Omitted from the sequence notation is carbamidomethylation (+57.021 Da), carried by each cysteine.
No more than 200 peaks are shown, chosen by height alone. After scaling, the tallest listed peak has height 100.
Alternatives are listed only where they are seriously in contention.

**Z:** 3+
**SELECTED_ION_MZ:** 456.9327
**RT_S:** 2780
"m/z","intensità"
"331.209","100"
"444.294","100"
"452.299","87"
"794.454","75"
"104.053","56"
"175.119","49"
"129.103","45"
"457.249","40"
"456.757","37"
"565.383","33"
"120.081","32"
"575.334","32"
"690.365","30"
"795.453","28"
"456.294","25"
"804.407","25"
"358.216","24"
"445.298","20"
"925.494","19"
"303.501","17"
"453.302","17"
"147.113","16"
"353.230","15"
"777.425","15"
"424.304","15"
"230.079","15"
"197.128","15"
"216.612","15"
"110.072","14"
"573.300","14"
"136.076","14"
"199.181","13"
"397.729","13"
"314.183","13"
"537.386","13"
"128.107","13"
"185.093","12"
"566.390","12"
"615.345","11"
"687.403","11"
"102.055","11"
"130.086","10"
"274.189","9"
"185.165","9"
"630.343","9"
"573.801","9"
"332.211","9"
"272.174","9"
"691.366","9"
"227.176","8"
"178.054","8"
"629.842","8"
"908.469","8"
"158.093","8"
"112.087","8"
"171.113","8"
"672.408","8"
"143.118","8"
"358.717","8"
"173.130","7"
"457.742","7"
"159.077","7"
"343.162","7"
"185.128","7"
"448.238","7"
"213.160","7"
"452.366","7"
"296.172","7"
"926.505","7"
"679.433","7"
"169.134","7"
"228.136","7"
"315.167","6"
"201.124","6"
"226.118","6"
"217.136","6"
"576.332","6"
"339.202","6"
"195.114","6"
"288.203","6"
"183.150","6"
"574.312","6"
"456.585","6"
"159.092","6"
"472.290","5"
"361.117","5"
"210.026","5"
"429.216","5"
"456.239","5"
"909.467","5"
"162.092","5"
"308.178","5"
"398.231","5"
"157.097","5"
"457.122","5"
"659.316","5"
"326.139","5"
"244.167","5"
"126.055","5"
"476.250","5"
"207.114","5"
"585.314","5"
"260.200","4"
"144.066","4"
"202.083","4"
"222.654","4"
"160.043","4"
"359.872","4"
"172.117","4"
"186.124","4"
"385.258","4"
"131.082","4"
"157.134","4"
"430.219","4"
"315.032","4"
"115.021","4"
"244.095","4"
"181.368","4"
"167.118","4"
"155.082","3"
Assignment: RPVVINDMIGVR
Posterior probability: 99%
Elemental formula: C59H105N19O16S | Mass error: +4.0 ppm | Bonds covered: 9 of 11 | Measured neutral mass: 1367.776 Da | Stretches of unproven order: R1-V3
What each peak is: 104.053 = immonium M; 112.087 = immonium R-NH3; 129.103 = internal GV-CO; 143.118 = internal IG-CO; 157.097 = internal GV; 158.093 = y1-NH3; 169.134 = internal PV-CO; 171.113 = internal IG; 175.119 = y1; 185.165 = internal VI-CO; 197.128 = internal PV; 202.083 = internal ND-CO; 213.160 = internal VI; 228.136 = internal IN; 230.079 = internal ND; 274.189 = y2; 314.183 = y3-NH3; 331.209 = y3; 332.211 = y3 iso1; 343.162 = internal IND; 353.230 = b3; 361.117 = internal NDM; 397.729 = b7^2; 398.231 = b7^2 iso1; 424.304 = a4; 444.294 = y4; 445.298 = y4 iso1; 452.299 = b4; 453.302 = b4 iso1; 537.386 = a5; 565.383 = b5; 566.390 = b5 iso1; 575.334 = y5; 576.332 = y5 iso1; 679.433 = b6; 690.365 = y6; 691.366 = y6 iso1; 777.425 = b7-NH3; 794.454 = b7; 795.453 = b7 iso1; 804.407 = y7; 908.469 = b8-NH3; 909.467 = b8-NH3 iso1; 925.494 = b8; 926.505 = b8 iso1

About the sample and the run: The sample was taken from Cohnella sp. The sample: strain: 56 VKM B-36720; genome: JAZDQE000000000; material: culture supernatant (secretome); extract: in-gel tryptic digest. Proteins were proteolysed with trypsin. MS/MS on Q Exactive HF, fragmentation by HCD.